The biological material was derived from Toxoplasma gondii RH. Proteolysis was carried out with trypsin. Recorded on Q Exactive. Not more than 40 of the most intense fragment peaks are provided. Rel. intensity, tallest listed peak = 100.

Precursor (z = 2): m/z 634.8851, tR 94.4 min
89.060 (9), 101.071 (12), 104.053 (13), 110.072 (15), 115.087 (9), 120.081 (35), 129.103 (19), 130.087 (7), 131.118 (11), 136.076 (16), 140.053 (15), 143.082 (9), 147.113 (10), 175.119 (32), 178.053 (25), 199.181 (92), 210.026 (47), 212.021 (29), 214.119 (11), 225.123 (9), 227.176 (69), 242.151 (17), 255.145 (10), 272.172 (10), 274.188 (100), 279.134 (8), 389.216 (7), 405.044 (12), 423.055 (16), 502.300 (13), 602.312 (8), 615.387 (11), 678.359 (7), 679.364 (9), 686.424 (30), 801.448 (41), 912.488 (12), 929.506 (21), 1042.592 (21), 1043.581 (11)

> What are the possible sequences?
* LLLQDAILDVR 99%

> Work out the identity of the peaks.
y(2) at 274.19, a(2) at 199.18, b(2) at 227.18, y(7) at 801.45, y(1) at 175.12, y(6) at 686.42, y(8) at 929.51, y(9) at 1042.59, internal LQ at 242.15, y(4) at 502.30, y(8)-17 at 912.49, immonium Q at 101.07, y(5) at 615.39, y(3) at 389.22

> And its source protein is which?
Uncharacterized protein (BN1205_016390, A0A0F7UZD5), residues 3628 to 3638; the same sequence is also encoded elsewhere (other genes: 1).

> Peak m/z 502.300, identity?
The annotation at m/z 502.300 is y(4), which stands for the last 4 residues (LDVR), charge 1+.